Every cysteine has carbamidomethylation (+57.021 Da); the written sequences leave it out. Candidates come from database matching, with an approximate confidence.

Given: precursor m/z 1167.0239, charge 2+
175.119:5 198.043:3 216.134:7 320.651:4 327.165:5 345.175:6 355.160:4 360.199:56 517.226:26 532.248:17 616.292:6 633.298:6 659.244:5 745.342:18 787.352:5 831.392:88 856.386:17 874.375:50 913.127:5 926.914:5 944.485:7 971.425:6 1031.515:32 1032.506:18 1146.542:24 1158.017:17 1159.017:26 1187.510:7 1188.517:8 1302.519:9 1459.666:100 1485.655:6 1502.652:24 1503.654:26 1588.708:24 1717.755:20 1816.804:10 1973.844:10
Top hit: SKEGDVEEPTDDSLPTTGDAGGR
ID confidence: firm
Modified residues: none | Chemical formula: C93H149N27O43 | Precursor error: +1.3 ppm | Matched intensity: 86% | Backbone bonds with an ion: 15 of 22 | Protein match: General transcription factor 3C polypeptide 4 (GTF3C4, Q9UKN8) | Organism: Homo sapiens | Observed mass: 2332.033 Da
Fragment ions:
175.119,y1+
216.134,b2+
327.165,b3-H2O+
345.175,b3+
360.199,y4+
517.226,b5+
532.248,y6+
616.292,b6+
633.298,y7+
745.342,b7+
831.392,y9+
874.375,b8+
944.485,y10+
971.425,b9+
1031.515,y11+
1146.542,y12+
1158.017,precursor-H2O++
1187.510,b11+
1188.517,b11+ isotope
1302.519,b12+
1459.666,y15+
1502.652,b14+
1503.654,b14+ isotope
1588.708,y16+
1717.755,y17+
1816.804,y18+
1973.844,b19+

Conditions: organism=Homo sapiens. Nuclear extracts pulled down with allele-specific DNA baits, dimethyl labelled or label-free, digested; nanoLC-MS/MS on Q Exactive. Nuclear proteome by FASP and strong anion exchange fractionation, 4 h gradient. Sample conditions: strain: LoVo. Digestion enzyme: trypsin. Fragmentation: HCD.